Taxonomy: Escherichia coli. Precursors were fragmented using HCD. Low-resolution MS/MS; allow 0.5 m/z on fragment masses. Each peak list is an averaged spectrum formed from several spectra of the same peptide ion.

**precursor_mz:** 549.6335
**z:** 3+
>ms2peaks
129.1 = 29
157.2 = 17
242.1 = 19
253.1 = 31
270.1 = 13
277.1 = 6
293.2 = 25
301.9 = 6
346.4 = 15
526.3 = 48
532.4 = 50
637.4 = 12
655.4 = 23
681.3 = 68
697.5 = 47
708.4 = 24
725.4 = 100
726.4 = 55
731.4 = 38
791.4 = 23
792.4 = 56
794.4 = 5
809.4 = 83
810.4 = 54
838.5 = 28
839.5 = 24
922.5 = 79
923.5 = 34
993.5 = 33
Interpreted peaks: 129.1 = y1-H2O, 242.1 = a2, 253.1 = b2-NH3, 270.1 = b2, 526.3 = b4, 637.4 = b5-NH3, 681.3 = y5, 725.4 = b6, 726.4 = b6 isotope, 791.4 = y6-H2O, 809.4 = y6, 810.4 = y6 isotope, 838.5 = b7, 922.5 = y7, 923.5 = y7 isotope, 993.5 = y8
First choice: LRQQQALQYELEK
Chance of being right: 0.99
Molecular formula: C72H119N21O23 | Calculated mass: 1645.8788 Da | Intensity explained: 68% | Cleavages seen: 6 of 12 | From protein: Z-ring associated protein G (zapG, P0ADW3) | Residues: 28-40 | Residues the ladder does not order: L1-R2, Y9-K13